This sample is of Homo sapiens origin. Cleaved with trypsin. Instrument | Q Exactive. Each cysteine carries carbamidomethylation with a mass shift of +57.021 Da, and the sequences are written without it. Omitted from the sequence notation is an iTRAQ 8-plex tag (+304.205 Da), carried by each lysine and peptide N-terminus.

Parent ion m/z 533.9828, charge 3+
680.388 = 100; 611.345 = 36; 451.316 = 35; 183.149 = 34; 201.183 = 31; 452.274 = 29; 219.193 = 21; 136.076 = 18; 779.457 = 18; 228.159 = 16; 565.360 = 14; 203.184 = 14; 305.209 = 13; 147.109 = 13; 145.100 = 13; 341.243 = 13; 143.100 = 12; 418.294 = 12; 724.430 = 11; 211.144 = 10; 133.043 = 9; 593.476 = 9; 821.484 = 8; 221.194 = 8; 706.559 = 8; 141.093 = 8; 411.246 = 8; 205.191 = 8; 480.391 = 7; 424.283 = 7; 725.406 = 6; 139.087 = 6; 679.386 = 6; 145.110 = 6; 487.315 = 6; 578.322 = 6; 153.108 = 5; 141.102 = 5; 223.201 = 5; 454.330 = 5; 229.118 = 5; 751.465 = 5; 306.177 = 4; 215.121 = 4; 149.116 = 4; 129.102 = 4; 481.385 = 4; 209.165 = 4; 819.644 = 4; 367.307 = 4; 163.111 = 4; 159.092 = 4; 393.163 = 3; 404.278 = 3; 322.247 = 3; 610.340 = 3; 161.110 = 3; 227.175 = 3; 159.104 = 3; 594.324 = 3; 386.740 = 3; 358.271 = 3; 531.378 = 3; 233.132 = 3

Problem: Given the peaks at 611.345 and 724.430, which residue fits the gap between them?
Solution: A difference of 113.085 is observed; it matches leucine or isoleucine (L/I), residue mass 113.084.

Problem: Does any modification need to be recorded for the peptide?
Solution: Modifications to report: none.

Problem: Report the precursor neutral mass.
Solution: From (m/z − 1.00728) × 3 we get 1598.927 Da.

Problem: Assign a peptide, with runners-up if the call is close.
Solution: FLDVPLCK
Conf.: 99%

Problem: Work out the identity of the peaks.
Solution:
133.04,C(cam) immonium
183.15,int(PL-CO)
211.14,int(PL)
229.12,int(LD)
305.21,cleaved tag
306.18,y2++
411.25,y4++
424.28,a1
451.32,y1
452.27,b1
565.36,b2
594.32,y2-NH3
611.35,y2
680.39,b3
724.43,y3
751.47,a4
779.46,b4
821.48,y4